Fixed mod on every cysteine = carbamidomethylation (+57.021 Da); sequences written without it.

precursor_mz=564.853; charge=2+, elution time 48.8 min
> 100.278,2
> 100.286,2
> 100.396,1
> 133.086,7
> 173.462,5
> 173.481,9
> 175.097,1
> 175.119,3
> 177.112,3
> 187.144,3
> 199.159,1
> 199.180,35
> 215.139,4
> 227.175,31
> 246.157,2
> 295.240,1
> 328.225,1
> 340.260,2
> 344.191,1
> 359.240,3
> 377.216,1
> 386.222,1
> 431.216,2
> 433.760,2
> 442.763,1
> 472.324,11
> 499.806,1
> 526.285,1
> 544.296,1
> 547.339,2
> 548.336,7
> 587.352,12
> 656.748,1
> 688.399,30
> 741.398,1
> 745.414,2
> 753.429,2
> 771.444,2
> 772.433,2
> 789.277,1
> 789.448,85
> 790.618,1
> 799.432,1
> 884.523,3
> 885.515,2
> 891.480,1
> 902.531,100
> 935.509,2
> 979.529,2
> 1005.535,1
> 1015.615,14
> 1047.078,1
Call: ILITTDLLAR [99%]
Modifications: none; Molecular formula: C51H93N13O15; Monoisotopic mass: 1127.6914 Da; Explained intensity: 83%; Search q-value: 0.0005; Protein match: ATP-dependent RNA helicase eIF4A (tif1, B6K7Q6); Residues: 311-320; Measured neutral mass: 1127.691 Da; Residues whose order the peaks leave open: none
Peak identities: 175.119 is y1 +R | 246.157 is y2 +A | 359.240 is y3 +L | 472.324 is y4 +L | 587.352 is y5 +D | 688.399 is y6 +T | 789.448 is y7 +T | 902.531 is y8 +I | 1015.615 is y9 +L | 227.175 is b2 +IL | 340.260 is b3 +I | 771.444 is y7-H2O | 386.222 is y7-H2O 2+ | 884.523 is y8-H2O | 442.763 is y8-H2O 2+ | 199.180 is a2 | 187.144 is int. IT-CO | 215.139 is int. IT | 328.225 is int. LIT | 431.216 is int. ITTD

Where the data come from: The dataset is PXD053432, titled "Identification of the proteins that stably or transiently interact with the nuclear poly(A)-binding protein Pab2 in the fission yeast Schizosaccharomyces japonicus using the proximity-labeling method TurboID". Sample: Schizosaccharomyces japonicus. The sample was digested using trypsin. Instrument: Orbitrap Fusion (fragmentation by HCD).